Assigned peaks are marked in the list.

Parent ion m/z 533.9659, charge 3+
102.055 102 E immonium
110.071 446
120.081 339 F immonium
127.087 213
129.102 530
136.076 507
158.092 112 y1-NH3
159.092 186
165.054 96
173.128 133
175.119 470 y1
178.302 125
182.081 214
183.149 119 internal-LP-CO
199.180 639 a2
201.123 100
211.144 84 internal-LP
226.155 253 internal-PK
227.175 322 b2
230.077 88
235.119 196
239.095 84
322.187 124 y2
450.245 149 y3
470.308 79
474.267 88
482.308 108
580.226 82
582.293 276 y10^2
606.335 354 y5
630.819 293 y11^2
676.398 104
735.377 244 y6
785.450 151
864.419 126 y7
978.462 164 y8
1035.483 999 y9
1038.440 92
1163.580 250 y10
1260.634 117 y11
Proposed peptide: LLLPKGNEEGVQFR (confidence 99%)
Mods: none
Chemical formula: C72H118N20O21
Calculated monoisotopic mass: 1598.8780 Da
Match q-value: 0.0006

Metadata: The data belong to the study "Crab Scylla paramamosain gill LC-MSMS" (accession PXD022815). The material is from Scylla paramamosain. Proteins were subjected to digestion with trypsin. Instrument used: Orbitrap Fusion Lumos. Fragmentation used: HCD.